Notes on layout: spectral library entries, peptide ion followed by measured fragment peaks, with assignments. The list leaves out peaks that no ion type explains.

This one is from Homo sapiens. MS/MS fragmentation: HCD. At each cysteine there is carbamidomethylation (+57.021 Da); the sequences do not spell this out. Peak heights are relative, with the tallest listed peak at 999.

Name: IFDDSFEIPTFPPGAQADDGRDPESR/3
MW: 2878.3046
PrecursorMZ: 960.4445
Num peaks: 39
120.082 51 imm. F
171.113 17 PT-CO internal
175.120 28 y1
181.097 85 PT-H2O internal
199.109 44 PT internal
233.165 69 a2
235.108 15 SF internal
261.159 43 b2
262.151 85 y2
277.119 17 FE internal
364.151 44 SFE internal
378.132 20 FDD internal
465.162 15 FDDS internal
477.234 17 SFEI internal
479.178 18 DSFE internal
488.247 427 y4
491.214 21 b4
585.263 16 y5-H2O
707.295 56 b6-H2O
725.322 14 b6
775.362 24 y15-H2O^2
775.849 19 y15-NH3^2
776.350 20 y15-NH3^2+i
784.359 212 y15^2
816.394 88 y7
826.368 24 a7
836.352 27 b7-H2O
854.353 96 b7
857.888 34 y16^2
908.414 18 y17^2
931.430 26 y8
947.937 48 y18-H2O^2
948.438 85 y18-NH3^2
956.945 999 y18^2
967.444 46 b8
1013.487 121 y19^2
1078.007 76 y20^2
1151.553 20 y21^2
1195.053 24 y22^2
Certainty: confident, 99%

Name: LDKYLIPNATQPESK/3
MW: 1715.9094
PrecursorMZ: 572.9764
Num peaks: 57
129.102 503 y1-H2O
130.086 99 y1-NH3
136.075 149 imm. Y
147.112 162 y1
173.091 35 y3-H2O^2
184.107 82 PN-CO internal
186.087 49 NA internal
199.107 75 PE-CO internal
199.180 45 LI-CO internal
201.123 61 a2
209.091 39 PE-H2O internal
212.102 440 PN internal
216.134 91 y2-H2O
226.118 80 QP internal
227.102 127 PE internal
227.175 30 LI internal
229.116 39 b2
230.113 84 TQ internal
234.144 451 y2
244.129 115 DK internal
249.159 97 YL-CO internal
277.154 181 YL internal
283.139 228 PNA internal
314.134 94 PES internal
339.202 80 b3-H2O
345.177 69 y6^2
357.213 127 b3
363.186 54 y3
384.188 62 PNAT internal
390.237 70 YLI internal
405.249 54 KYL internal
407.192 36 DKY internal
442.233 77 y4-H2O
460.239 999 y4
477.730 56 y9-NH3^2
486.243 174 y9^2
492.281 85 a4
502.264 115 b4-H2O
512.246 94 PNATQ internal
518.332 78 KYLI internal
520.275 258 b4
570.285 116 y5-H2O
571.271 190 y5-NH3
588.303 54 y5
605.365 130 a5
615.347 43 b5-H2O
633.359 440 b5
689.345 179 y6
718.449 63 a6
742.370 32 y7-H2O
746.443 230 b6
760.382 218 y7
857.398 61 y8-NH3
874.424 214 y8
953.470 31 y9-H2O
954.458 73 y9-NH3
971.477 182 y9
Certainty: confident, 99%

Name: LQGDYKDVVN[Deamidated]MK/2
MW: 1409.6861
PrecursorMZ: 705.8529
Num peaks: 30
129.103 454 y1-H2O
130.087 234 y1-NH3
136.076 185 imm. Y
147.113 391 y1
187.108 77 DV-CO internal
215.103 226 DV internal
225.124 223 b2-NH3
242.150 274 b2
260.143 59 y2-H2O
278.154 999 y2
292.167 63 YK internal
314.172 32 DVV internal
375.170 135 y3-H2O
393.181 227 y3
397.177 42 b4-NH3
414.197 56 b4
429.200 189 DVVN[Deamidated] internal
492.252 72 y4
506.263 45 YKDV internal
560.233 38 b5-NH3
585.284 52 y10^2
591.320 220 y5
640.308 66 y11-H2O^2
640.803 148 y11-NH3^2
688.334 184 b6-NH3
834.434 57 y7
919.457 55 b8
997.502 158 y8
1133.549 157 b10
1169.549 340 y10
Certainty: confident, 99%

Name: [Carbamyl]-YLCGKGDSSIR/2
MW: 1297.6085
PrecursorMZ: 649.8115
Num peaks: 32
133.043 220 imm. C(cam)
136.076 436 imm. Y
157.108 35 y1-H2O
158.092 63 y1-NH3
175.119 568 y1
179.081 416 a1
186.123 150 GK internal
207.076 534 b1
218.058 28 CG internal
243.144 26 GKG internal
246.126 49 LC-CO internal
271.176 63 y2-NH3
274.122 119 LC internal
288.203 52 y2
320.161 243 b2
346.155 122 CGK internal
381.708 74 y7^2
403.174 38 CGKG internal
410.218 56 y8^2
462.266 547 y4
481.228 65 y9-H2O^2
481.721 57 y9-NH3^2
490.234 608 y9^2
546.777 359 y10^2
577.291 64 y5
634.315 813 y6
762.408 182 y7
802.400 46 y8-NH3
819.432 872 y8
962.434 152 y9-NH3
979.462 999 y9
1092.542 161 y10
Certainty: confident, 99%

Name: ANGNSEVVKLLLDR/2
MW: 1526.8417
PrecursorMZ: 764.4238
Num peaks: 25
169.065 49 b2-NH3
175.122 561 y1
186.090 198 b2
225.103 43 b3-H2O
243.112 68 b3
290.150 596 y2
339.148 57 b4-H2O
340.130 164 b4-NH3
357.157 119 b4
403.237 999 y3
426.177 35 b5-H2O
427.165 34 b5-NH3
444.190 35 b5
516.324 907 y4
555.231 59 b6-H2O
556.213 154 b6-NH3
629.408 555 y5
654.290 61 b7-H2O
655.282 187 b7-NH3
672.300 59 b7
754.362 143 b8-NH3
995.508 148 b10-NH3
1084.666 462 y9
1108.598 48 b11-NH3
1285.747 59 y11
Certainty: confident, 98%